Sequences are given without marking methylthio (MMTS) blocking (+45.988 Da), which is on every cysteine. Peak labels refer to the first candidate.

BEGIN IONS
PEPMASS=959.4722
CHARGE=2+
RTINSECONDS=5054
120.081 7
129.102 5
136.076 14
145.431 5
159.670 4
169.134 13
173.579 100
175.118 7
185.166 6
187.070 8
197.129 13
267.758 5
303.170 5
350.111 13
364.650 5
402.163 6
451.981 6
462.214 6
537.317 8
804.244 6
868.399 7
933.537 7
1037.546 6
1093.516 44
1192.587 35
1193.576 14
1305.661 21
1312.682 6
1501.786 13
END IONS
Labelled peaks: {"y1 +R": 175.118, "y10": 1093.516, "y11 +V": 1192.587, "y12 +I": 1305.661, "y14 +PV": 1501.786, "b2 +GE": 187.070}
Sequence: GEETPVIVGSALCALEQR, strong
Mods: only the fixed ones
Molecular formula: C80H136N22O28S2
Source protein: Elongation factor Tu, mitochondrial (Tufm, Q8BFR5)
Protein positions: 210-227
Species: Mus musculus
Measured neutral mass: 1916.930 Da
Stretches of unproven order: G1-E2, E3-T4, P5-V6, G9-Q17

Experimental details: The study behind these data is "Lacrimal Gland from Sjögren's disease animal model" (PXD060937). The sample was sourced from Mus musculus. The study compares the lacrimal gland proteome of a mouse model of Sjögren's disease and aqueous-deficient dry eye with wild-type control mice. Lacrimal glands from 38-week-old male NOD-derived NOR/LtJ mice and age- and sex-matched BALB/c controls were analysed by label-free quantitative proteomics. The sample: material: lacrimal gland; strain: BALB/c; health: healthy control; time: 38 weeks of age; extract: urea lysate, S-Trap tryptic digest. Protease used: trypsin. Instrument: Orbitrap Fusion ETD, HCD.